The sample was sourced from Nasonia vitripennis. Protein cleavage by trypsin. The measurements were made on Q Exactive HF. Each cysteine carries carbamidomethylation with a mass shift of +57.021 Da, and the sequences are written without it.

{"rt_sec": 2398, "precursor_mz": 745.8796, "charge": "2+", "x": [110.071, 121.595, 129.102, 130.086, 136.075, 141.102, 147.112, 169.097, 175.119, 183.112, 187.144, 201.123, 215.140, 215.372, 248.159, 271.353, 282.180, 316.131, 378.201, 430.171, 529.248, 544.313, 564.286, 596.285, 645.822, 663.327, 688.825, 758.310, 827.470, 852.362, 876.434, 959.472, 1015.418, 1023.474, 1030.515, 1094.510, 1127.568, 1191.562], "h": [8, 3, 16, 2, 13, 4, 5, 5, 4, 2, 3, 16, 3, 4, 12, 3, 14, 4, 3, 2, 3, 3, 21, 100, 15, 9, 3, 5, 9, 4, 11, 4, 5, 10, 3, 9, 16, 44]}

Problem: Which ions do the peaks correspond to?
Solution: y(1)+ 147.112, y(2)+ 248.159, y(6)+ 663.327, y(8)+ 876.434, y(9)+ 1023.474, y(10)+ 1094.510, y(11)+ 1191.562, y(11)++ 596.285, y(12)++ 645.822, b(2)+ 201.123, y(1)-H2O+ 129.102, y(1)-NH3+ 130.086, y(9)-CH4SO+ 959.472, y(10)-CH4SO+ 1030.515, y(11)-CH4SO+ 1127.568, y(11)-CH4SO++ 564.286, b(2)-H2O+ 183.112, b(3)-H2O+ 282.180, internal PA-CO 141.102, internal PA 169.097, internal PAM[+15.9949] 316.131, internal PAM[+15.9949]N 430.171

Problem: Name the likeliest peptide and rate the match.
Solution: {"LSVPAM[+15.9949]NVNDSVTK": "very strong"}

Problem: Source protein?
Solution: Adenosylhomocysteinase (A0A7M7H6N2), residues 274 to 287 (other genes whose proteins hold it: 7).